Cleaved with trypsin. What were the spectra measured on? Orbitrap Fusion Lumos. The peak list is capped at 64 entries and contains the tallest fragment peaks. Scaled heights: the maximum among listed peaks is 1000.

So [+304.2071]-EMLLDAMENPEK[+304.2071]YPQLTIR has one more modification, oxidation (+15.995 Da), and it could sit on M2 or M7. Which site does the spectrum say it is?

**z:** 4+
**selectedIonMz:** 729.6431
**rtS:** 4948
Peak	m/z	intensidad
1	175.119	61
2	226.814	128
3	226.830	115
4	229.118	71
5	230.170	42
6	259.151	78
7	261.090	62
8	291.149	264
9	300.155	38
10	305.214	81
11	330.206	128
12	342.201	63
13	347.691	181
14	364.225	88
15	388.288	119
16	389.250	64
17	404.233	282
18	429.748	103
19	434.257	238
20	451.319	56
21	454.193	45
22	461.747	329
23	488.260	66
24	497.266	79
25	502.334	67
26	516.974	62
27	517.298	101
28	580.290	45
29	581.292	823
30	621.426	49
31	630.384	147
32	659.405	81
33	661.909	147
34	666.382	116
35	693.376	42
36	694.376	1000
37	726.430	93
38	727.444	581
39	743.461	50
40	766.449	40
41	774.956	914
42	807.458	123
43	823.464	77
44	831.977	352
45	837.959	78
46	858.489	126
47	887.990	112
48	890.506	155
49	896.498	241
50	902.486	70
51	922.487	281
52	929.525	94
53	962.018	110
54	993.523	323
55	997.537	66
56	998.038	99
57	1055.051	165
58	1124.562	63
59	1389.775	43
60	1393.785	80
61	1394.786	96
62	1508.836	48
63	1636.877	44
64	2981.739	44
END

Fits M2, not M7: b2 at 581.292, b3 at 694.376 and b6 at 993.523. Assigned site M2: [+304.2071]-EM[+15.9949]LLDAMENPEK[+304.2071]YPQLTIR.

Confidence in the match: near certain
Fragment matches:
175.119: y1
389.250: y3
502.334: y4
727.444: y6
364.225: y6 2+
890.506: y7
661.909: y8 2+
726.430: y9 2+
774.956: y10 2+
516.974: y10 3+
831.977: y11 2+
896.498: y12 2+
962.018: y13 2+
997.537: y14 2+
1055.051: y15 2+
434.257: b1
581.292: b2
694.376: b3
807.458: b4
922.487: b5
993.523: b6
1124.562: b7
766.449: y10-NH3 2+
823.464: y11-NH3 2+
887.990: y12-NH3 2+
743.461: b4-CH4SO
858.489: b5-CH4SO
929.525: b6-CH4SO
666.382: a3
229.118: int. LD
261.090: int. ME
300.155: int. LDA
342.201: int. LLD
659.405: int. PEK[+304.2071]
305.214: intact tag
998.038: y14 2+ isotope